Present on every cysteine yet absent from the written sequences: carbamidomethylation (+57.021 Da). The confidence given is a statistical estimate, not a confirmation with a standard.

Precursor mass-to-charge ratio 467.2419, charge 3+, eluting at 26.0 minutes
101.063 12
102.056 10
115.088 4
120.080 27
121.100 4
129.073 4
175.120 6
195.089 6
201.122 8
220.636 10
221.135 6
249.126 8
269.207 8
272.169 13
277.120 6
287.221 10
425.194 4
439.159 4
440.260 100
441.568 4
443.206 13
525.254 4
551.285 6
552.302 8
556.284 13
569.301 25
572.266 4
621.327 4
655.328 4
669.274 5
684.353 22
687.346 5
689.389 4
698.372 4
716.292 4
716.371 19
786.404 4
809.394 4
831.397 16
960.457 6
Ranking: {"GHTFIQFEPAPR": "high"}
Precursor error: -0.4 ppm
Matched intensity: 70%
Backbone bonds with an ion: 8 of 11
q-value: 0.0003
Species: Cicer arietinum
Neutral mass: 1398.704 Da
Identified fragments: 175.120 is y1 +R | 272.169 is y2 +P | 440.260 is y4 +PA | 220.636 is y4(2+) | 569.301 is y5 +E | 716.371 is y6 +F | 195.089 is b2 +GH | 443.206 is b4 +TF | 556.284 is b5 +I | 684.353 is b6 +Q | 960.457 is b8 +FE | 551.285 is y5-H2O | 698.372 is y6-H2O | 425.194 is b4-H2O | 277.120 is internal FE | 102.056 is immonium E | 120.080 is immonium F | 221.135 is y4(2+) M+1

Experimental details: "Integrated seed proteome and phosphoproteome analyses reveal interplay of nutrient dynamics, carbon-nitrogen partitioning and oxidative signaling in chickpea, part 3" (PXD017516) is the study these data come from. The biological source of the sample is Cicer arietinum. The protease here was trypsin. Data were collected on TripleTOF 6600.